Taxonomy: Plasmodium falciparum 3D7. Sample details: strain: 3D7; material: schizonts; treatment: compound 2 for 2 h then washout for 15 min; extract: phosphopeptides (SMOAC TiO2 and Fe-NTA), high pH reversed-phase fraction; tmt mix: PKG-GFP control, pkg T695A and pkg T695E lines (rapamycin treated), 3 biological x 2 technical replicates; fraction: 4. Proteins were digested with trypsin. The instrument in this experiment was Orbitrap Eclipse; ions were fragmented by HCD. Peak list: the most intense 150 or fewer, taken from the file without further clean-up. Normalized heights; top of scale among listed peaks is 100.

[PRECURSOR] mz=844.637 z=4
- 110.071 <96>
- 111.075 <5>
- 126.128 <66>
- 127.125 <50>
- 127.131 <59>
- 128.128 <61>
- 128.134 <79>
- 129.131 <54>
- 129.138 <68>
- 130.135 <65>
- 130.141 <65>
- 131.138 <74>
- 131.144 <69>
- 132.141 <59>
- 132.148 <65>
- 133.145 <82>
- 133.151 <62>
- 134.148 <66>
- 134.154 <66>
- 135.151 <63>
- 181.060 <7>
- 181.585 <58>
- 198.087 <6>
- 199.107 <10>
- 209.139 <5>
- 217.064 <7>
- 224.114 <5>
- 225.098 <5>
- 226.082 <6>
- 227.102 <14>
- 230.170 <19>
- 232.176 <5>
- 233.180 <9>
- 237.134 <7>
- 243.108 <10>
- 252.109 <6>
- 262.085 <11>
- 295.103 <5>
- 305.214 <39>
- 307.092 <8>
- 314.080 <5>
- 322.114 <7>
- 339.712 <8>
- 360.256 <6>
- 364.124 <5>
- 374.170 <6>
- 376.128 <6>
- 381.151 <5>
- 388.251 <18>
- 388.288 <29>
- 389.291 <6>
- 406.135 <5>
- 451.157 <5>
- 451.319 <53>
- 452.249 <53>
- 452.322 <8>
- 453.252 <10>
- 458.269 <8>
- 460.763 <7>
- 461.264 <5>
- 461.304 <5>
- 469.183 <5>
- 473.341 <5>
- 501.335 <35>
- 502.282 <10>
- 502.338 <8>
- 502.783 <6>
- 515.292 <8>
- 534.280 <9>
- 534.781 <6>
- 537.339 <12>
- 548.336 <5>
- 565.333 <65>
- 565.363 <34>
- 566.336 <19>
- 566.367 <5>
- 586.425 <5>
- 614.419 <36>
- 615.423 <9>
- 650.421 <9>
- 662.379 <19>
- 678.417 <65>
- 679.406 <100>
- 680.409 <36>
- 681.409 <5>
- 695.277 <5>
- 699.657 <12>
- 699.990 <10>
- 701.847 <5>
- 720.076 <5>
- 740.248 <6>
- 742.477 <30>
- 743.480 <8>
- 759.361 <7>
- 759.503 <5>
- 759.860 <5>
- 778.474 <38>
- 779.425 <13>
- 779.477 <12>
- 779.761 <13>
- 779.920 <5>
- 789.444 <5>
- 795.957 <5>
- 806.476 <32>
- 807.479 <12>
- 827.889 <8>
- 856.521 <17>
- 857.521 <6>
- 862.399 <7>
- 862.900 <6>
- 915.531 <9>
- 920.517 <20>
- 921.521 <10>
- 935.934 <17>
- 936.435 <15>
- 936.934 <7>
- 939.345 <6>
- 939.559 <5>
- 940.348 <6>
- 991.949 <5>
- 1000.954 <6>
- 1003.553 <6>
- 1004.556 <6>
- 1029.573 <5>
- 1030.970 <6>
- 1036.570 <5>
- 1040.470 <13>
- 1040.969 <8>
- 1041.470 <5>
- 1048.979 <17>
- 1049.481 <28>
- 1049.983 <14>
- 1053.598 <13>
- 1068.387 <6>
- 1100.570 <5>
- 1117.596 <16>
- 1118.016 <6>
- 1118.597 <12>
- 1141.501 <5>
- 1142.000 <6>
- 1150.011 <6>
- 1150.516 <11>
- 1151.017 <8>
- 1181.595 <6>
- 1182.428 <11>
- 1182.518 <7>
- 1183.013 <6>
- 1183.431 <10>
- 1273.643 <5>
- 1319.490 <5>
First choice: (tmtpro)-M(ox)LLQNM(ox)NPEFS(ph)HDEDENHVNNK(tmtpro), 0.99
Modified residues: a TMTpro tag on the N-terminus, oxidation on M1, oxidation on M6, phosphorylation on S11 and a TMTpro tag on K22 | Elemental formula: C126[13C]14H218N35[15N]4O51PS2 | Bonds covered: 16 of 21 | Species: Plasmodium falciparum | Measured neutral mass: 3374.519 Da
Peak labels:
110.07 → immonium H
111.08 → immonium H isotope
126.13 → tag reporter
127.13 → tag reporter
127.13 → tag reporter
128.13 → tag reporter
128.13 → tag reporter
129.13 → tag reporter
129.14 → tag reporter
130.14 → tag reporter
130.14 → tag reporter
131.14 → tag reporter
131.14 → tag reporter
132.14 → tag reporter
132.15 → tag reporter
133.15 → tag reporter
133.15 → tag reporter
134.15 → tag reporter
134.15 → tag reporter
135.15 → tag reporter
199.11 → internal PE-CO
209.14 → internal HV-CO
224.11 → internal NH-CO
227.10 → internal PE
237.13 → internal HV
243.11 → internal QN
252.11 → internal NH
262.09 → internal NM(ox)
305.21 → whole tag
374.17 → internal PEF
376.13 → internal NM(ox)N
381.15 → internal ENH
451.32 → y1+
452.25 → b1+
452.32 → y1+ isotope
453.25 → b1+ isotope
458.27 → y5++
501.34 → b2-CH4SO+
502.34 → b2-CH4SO+ isotope
515.29 → y6++
537.34 → a2+
548.34 → y2-NH3+
565.33 → b2+
565.36 → y2+
566.34 → b2+ isotope
566.37 → y2+ isotope
614.42 → b3-CH4SO+
615.42 → b3-CH4SO+ isotope
650.42 → a3+
662.38 → y3-NH3+
678.42 → b3+
679.41 → y3+
680.41 → y3+ isotope
681.41 → y3+ 2nd isotope
701.85 → y9++
742.48 → b4-CH4SO+
743.48 → b4-CH4SO+ isotope
759.36 → y10++
759.86 → y10++ isotope
778.47 → y4+
779.48 → y4+ isotope
789.44 → b4-NH3+
806.48 → b4+
807.48 → b4+ isotope
827.89 → y11++
856.52 → b5-CH4SO+
857.52 → b5-CH4SO+ isotope
862.40 → y12-H3PO4++
862.90 → y12-H3PO4++ isotope
915.53 → y5+
920.52 → b5+
921.52 → b5+ isotope
935.93 → y13-H3PO4++
936.44 → y13-H3PO4++ isotope
936.93 → y13-H3PO4++ 2nd isotope
1003.55 → b6-CH4SO+
1004.56 → b6-CH4SO+ isotope
1029.57 → y6+
1048.98 → y15-H3PO4++
1049.48 → y15-H3PO4++ isotope
1049.98 → y15-H3PO4++ 2nd isotope
1117.60 → b7-CH4SO+
1118.60 → b7-CH4SO+ isotope
1181.60 → b7+
1273.64 → y8+